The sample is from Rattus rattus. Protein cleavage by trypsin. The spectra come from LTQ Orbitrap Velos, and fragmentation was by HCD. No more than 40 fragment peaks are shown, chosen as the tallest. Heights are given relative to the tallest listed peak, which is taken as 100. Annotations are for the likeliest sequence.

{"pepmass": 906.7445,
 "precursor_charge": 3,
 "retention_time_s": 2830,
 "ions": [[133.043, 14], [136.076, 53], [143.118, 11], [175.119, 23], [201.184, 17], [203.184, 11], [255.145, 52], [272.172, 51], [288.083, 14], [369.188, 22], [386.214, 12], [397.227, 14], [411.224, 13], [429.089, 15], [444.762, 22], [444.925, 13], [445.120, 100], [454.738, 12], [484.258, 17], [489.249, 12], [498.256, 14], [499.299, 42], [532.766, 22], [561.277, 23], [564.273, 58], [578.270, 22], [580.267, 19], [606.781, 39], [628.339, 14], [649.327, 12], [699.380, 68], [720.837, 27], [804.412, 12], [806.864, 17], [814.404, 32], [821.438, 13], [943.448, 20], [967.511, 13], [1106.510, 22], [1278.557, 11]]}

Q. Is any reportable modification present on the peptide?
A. Yes, the peptide carries an iTRAQ 8-plex tag on the N-terminus and carbamidomethylation on C8.

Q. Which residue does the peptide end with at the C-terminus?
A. Arginine, R.

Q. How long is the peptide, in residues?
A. Number of residues: 22.

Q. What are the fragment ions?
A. 175.119 is y1 | 272.172 is y2 | 386.214 is y3 | 499.299 is y4 | 628.339 is y5 | 699.380 is y6 | 814.404 is y7 | 943.448 is y8 | 1106.510 is y9 | 1278.557 is y11 | 821.438 is b5 | 411.224 is b5²⁺ | 454.738 is b6²⁺ | 498.256 is b7²⁺ | 578.270 is b8²⁺ | 606.781 is b9²⁺ | 720.837 is b11²⁺ | 806.864 is b13²⁺ | 255.145 is y2-NH3 | 369.188 is y3-NH3 | 804.412 is b5-NH3 | 489.249 is b7-H2O²⁺ | 288.083 is int(DGD) | 133.043 is immonium C(cam) | 136.076 is immonium Y

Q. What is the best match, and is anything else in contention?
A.
* (+304.21)-GRSSESSC(+57.02)GLDGDYEDAELNPR: 99%